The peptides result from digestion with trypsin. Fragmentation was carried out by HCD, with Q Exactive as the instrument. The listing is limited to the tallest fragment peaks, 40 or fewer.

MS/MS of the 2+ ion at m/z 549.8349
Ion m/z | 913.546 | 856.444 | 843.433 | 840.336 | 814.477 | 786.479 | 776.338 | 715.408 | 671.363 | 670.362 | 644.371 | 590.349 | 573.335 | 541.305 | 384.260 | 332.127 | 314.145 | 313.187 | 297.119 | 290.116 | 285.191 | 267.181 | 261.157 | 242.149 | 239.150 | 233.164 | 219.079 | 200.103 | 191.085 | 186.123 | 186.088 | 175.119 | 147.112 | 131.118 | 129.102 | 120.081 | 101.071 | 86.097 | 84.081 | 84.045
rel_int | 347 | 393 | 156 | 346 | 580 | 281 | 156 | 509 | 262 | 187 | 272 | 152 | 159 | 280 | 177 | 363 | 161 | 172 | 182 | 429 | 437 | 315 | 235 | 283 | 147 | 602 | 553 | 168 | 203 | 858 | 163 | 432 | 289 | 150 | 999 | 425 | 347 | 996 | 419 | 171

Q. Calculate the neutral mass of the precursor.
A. 1097.655 Da, where the mass equals 2 times (m/z − 1.00728).

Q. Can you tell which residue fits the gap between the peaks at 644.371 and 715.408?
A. The residue mass of alanine (A) is 71.037, which matches the gap of 71.037.

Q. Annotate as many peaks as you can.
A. 147.112 (y(1)), 261.157 (y(2)), 573.335 (y(5)), 644.371 (y(6)), 715.408 (y(7)), 814.477 (y(8)), 913.546 (y(9)), 186.123 (b(2)), 285.191 (b(3)), 384.260 (b(4)), 129.102 (y(1)-H2O), 267.181 (b(3)-H2O), 242.149 (VAA internal), 313.187 (ALQ internal), 84.045 (imm(Q-NH3)), 84.081 (imm(K-NH3)), 86.097 (imm(L/I)), 101.071 (imm(Q))

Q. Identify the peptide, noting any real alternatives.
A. GKVVAAALQNK
Probability correct: 99%

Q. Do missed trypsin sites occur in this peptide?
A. 1, on the C-terminal side of K2.

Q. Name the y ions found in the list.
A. y1, y2, y5, y6, y7, y8 and y9.

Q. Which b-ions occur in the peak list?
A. b2, b3 and b4.